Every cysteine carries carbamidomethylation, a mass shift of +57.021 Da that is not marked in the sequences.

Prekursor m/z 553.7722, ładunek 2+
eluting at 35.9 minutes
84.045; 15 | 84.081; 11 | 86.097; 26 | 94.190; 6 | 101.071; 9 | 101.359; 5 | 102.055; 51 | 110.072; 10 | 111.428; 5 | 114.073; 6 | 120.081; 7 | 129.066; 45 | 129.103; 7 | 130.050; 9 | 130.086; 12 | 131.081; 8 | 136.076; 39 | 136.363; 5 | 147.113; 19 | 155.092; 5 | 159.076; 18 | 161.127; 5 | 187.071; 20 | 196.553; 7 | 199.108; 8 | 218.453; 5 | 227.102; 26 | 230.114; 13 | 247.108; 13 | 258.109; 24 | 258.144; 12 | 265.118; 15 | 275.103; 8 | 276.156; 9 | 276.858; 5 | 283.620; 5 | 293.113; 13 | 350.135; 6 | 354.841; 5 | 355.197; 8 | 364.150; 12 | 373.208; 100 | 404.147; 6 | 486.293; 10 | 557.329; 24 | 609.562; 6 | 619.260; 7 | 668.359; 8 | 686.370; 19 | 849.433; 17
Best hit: AGEYEALPEK (confident, 99%)
Molecular formula: C49H75N11O18 | Matched intensity: 82% | Taxon: Sparus aurata | Order not shown by the fragments: A1-G2
Fragment matches: y3 373.21 | imm(E) 102.06 | b2 129.07 | imm(Y) 136.08 | imm(L/I) 86.10 | int. PE 227.10 | b3 258.11 | y5 557.33 | int. GE 187.07 | y6 686.37 | y1 147.11 | int. GE-CO 159.08 | y7 849.43 | int. EY-CO 265.12 | imm(E-H2O) 84.05 | int. EY 293.11 | a3 230.11 | int. YEA 364.15 | y2-H2O 258.14 | y1-NH3 130.09 | imm(K-NH3) 84.08 | y4 486.29 | a2 101.07 | y2 276.16 | int. EY-H2O 275.10 | int. PE-CO 199.11 | y6-H2O 668.36 | y3-H2O 355.20 | y1-H2O 129.10 | int. GEY 350.14

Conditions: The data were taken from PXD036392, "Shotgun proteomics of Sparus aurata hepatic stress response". Source species: Sparus aurata. Experimental condition: material: liver; trial: hypoxia; time: 48 h. Enzyme used for proteolysis: trypsin. MS instrument: Q Exactive.